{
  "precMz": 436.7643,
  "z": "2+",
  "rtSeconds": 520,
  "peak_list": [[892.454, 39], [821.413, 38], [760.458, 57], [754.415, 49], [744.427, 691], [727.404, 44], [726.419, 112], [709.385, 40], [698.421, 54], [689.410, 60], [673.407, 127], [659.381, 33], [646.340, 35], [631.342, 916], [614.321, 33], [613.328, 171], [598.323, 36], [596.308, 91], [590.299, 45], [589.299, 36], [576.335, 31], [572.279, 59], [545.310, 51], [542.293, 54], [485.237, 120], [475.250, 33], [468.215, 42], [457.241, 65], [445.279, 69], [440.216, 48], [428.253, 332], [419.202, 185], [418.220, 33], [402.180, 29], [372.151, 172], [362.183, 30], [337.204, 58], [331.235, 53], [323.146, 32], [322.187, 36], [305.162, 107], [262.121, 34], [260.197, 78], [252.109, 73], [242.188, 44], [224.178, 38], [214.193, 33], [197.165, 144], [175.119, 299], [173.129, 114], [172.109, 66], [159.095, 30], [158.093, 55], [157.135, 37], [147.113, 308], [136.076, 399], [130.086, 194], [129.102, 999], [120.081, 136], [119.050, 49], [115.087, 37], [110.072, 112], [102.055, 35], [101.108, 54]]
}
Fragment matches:
- a1, 101.11
- Imm-E, 102.06
- y1-H2O, 129.10
- y1-NH3, 130.09
- y1, 147.11
- a2, 214.19
- b2-H2O, 224.18
- b2, 242.19
- y2, 260.20
- y3, 331.24
- internal-GENA, 372.15
- b4, 428.25
- y4, 445.28
- b5, 542.29
- b6-NH3, 596.31
- b6, 613.33
- y6-NH3, 614.32
- y6, 631.34
- a7, 698.42
- b7-NH3, 709.39
- b7, 726.42
- y7-NH3, 727.40
- y7, 744.43
Interpretation: KIGENALK [very high, 99%]
Matched intensity: 60%
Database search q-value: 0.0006
Organism: Methanococcus maripaludis
Neutral mass: 871.514 Da
Order not shown by the fragments: G3-E4

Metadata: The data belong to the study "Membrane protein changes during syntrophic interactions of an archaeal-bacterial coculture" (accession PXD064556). The study's record names Nitratidesulfovibrio vulgaris str. Hildenborough and Methanococcus maripaludis S2. Experimental condition: treatment: monoculture; material: whole cells; medium: CCMA medium, anaerobic, 37 °C; time: stationary phase. Digested with trypsin. Peptides were fragmented with HCD and the spectra were recorded on Orbitrap Exploris 480.